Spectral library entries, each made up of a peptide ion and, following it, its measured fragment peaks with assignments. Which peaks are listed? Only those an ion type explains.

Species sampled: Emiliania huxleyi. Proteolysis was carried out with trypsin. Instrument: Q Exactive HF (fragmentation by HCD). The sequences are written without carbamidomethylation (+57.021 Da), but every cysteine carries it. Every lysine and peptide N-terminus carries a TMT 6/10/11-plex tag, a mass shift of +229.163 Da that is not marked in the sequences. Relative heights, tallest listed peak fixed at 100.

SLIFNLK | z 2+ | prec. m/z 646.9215
804.482: 3 = b5, 750.472: 4 = y4, 690.440: 3 = b4, 603.404: 6 = y3, 543.371: 10 = b3, 515.376: 3 = a3, 489.360: 5 = y2, 430.287: 16 = b2, 412.276: 4 = b2-H2O, 402.292: 7 = a2
376.276: 30 = y1, 317.203: 21 = b1, 289.208: 5 = a1, 230.171: 100 = intact tag, 120.081: 20 = Imm-F
Confidence: 99%